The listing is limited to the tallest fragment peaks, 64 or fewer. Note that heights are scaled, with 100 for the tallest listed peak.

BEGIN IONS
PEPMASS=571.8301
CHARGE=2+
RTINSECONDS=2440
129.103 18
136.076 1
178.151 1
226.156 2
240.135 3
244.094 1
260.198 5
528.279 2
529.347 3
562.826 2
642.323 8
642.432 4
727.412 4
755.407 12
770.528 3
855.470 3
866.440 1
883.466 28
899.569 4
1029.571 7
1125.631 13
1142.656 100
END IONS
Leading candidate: NEEKIIQRL, 90%; else IREELNQLK, 5%
Modified residues: none
Precursor error: +0.1 ppm
Bonds covered: 4 of 8
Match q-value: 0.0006
From protein: Serine/threonine-protein phosphatase 6 regulatory subunit 3 (PPP6R3, Q5H9R7)
Protein positions: 187-195
Protein's organism: Homo sapiens
Observed mass: 1141.646 Da
Order not shown by the fragments: N1-E2, I6-L9
Fragment annotation (top candidate):
244.09: b2
529.35: y4
562.83: precursor-H2O++
642.43: y5
770.53: y6
899.57: y7
1142.66: precursor

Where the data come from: The origin of the sample is Homo sapiens. Experimental condition: strain: ECN90 beta-cell line; material: pancreatic beta cells; treatment: interferon-alpha; fraction: odd HPLC fractions pool. Take into account that no protease digestion was applied to these peptides. The peptides were measured on Q Exactive HF.